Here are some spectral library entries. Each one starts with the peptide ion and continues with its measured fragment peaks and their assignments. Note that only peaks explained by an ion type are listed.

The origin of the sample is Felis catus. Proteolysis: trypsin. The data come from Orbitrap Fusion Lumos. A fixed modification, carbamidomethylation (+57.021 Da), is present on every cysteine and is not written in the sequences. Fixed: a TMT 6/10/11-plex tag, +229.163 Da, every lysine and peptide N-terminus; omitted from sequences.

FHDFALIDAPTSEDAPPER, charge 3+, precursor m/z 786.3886
424.2173|100 "b(5)^2";
388.6987|64 "b(4)^2";
569.3018|61 "y(5)";
1098.5011|56 "y(10)";
315.1648|43 "b(3)^2";
847.4259|42 "b(5)";
629.3221|38 "b(3)";
498.2653|30 "y(4)";
960.5092|27 "b(6)";
230.1692|19 "whole tag";
776.3899|19 "b(4)";
1284.5598|18 "y(12)";
900.4012|17 "y(8)";
480.7589|15 "b(6)^2";
481.2389|15 "y(4)-NH3";
175.1179|15 "y(1)";
1001.4495|14 "y(9)";
1188.6227|14 "b(8)";
1169.5343|12 "y(11)";
594.8137|12 "b(8)^2";
120.0800|10 "imm F";
684.3293|9 "y(6)";
514.2962|8 "b(2)";
932.5119|8 "a(6)";
377.2367|7 "b(1)";
1259.6560|7 "b(9)";
401.2127|6 "y(3)";
1073.5841|6 "b(7)";
257.6517|6 "b(2)^2";
171.1118|6 "internal PT-CO";
110.0707|5 "imm H";
199.1069|5 "internal PT";
813.3712|5 "y(7)";
415.2114|5 "b(5)-H2O^2";
549.7542|4 "y(10)^2"
Estimated confidence: 99%

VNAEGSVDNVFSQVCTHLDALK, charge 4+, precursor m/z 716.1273
376.2749|100 "y(1)";
787.4125|91 "b(6)";
824.4370|90 "y(12)^2";
643.3596|89 "b(4)";
675.4218|74 "y(4)";
230.1695|72 "whole tag";
750.9040|65 "y(11)^2";
769.4022|60 "b(6)-H2O";
1001.5071|57 "b(8)";
120.0803|57 "imm F";
700.3815|56 "b(5)";
1115.5499|53 "b(9)";
788.5057|52 "y(5)";
560.3956|49 "y(3)";
514.3177|41 "b(3)";
1186.6426|38 "y(8)";
489.3591|35 "y(2)";
925.5635|34 "y(6)";
593.8265|31 "y(8)^2";
110.0708|31 "imm H";
615.3692|29 "a(4)";
102.0546|26 "imm E";
886.4770|24 "b(7)";
1026.6117|24 "y(7)";
759.4202|20 "a(6)";
216.0973|19 "internal SQ";
230.0764|17 "internal DN";
443.2816|16 "b(2)";
463.2870|16 "y(6)^2"
Estimated confidence: 99%

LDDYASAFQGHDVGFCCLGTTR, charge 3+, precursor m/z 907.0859
1071.4670|100 "y(9)";
965.4739|71 "b(7)";
1170.5352|66 "y(10)";
573.3066|57 "b(3)";
1285.5603|56 "y(11)";
110.0708|53 "imm H";
775.3582|48 "b(12)^2";
807.4067|43 "b(5)";
894.4374|41 "b(6)";
736.3697|39 "b(4)";
120.0803|37 "imm F";
1112.5432|35 "b(8)";
230.1694|32 "whole tag";
876.4265|30 "b(6)-H2O";
947.4640|29 "b(7)-H2O";
1297.6224|25 "b(10)";
867.3775|25 "y(7)";
175.1182|24 "y(1)";
1240.5995|23 "b(9)";
1014.4453|23 "y(8)";
1479.6405|22 "y(13)";
458.2799|19 "b(2)";
310.1142|18 "internal GHD";
253.0923|17 "internal HD";
434.2346|16 "y(4)";
937.4788|15 "a(7)";
136.0751|12 "imm Y";
195.0869|12 "internal GH";
824.8908|12 "b(13)^2";
707.3522|11 "y(6)";
1422.6163|10 "y(12)";
167.0921|10 "internal GH-CO";
343.2529|9 "b(1)";
866.4446|9 "a(6)";
547.3155|9 "y(5)";
101.0705|8 "imm Q";
853.4020|8 "b(14)^2";
711.8121|8 "y(12)^2";
1607.6949|8 "y(14)";
766.8443|8 "b(12)-NH3^2";
1084.5488|8 "a(8)";
276.1339|7 "internal FQ";
1590.6770|7 "y(14)-NH3";
133.0422|7 "imm C(cam)";
766.3511|7 "b(12)-H2O^2"
Estimated confidence: 99%